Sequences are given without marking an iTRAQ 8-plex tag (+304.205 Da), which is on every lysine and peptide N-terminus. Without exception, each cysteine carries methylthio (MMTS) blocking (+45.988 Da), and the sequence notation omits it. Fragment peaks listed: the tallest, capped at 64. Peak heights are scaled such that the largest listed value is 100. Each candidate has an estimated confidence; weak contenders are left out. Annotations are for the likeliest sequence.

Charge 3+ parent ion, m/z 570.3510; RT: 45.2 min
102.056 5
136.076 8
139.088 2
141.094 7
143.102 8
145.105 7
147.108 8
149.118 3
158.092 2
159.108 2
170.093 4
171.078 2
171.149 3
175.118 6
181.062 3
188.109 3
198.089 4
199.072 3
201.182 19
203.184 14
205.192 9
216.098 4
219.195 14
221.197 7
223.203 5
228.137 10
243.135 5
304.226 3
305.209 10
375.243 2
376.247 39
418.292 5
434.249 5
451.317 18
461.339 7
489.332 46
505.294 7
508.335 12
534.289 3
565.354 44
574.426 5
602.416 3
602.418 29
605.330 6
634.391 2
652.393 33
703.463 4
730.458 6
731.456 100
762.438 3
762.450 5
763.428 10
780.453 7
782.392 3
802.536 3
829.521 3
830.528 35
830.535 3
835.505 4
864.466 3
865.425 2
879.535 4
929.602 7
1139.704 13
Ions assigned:
| m/z | ion |
|---|---|
| 451.317 | y1 |
| 508.335 | y2 |
| 565.354 | y3 |
| 652.393 | y4 |
| 780.453 | y5 |
| 879.535 | y6 |
| 376.247 | b1 |
| 489.332 | b2 |
| 602.418 | b3 |
| 731.456 | b4 |
| 830.528 | b5 |
| 929.602 | b6 |
| 634.391 | y4-H2O |
| 762.438 | y5-H2O |
| 763.428 | y5-NH3 |
| 461.339 | a2 |
| 574.426 | a3 |
| 703.463 | a4 |
| 802.536 | a5 |
| 198.089 | internal QS-H2O |
| 216.098 | internal QS |
| 243.135 | internal LE |
| 102.056 | immonium E |
Sequence: ALLEVVQSGGK
Certainty: 0.99
Also possible: -
Formula: C62[13C]14H133N19[15N]2O22; Mass error: -1.9 ppm; Matched intensity: 64%

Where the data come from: Sample source (organism): Homo sapiens. Recorded for this sample: strain: Calu-3; material: cells. Enzyme: trypsin. Instrument | TripleTOF 5600.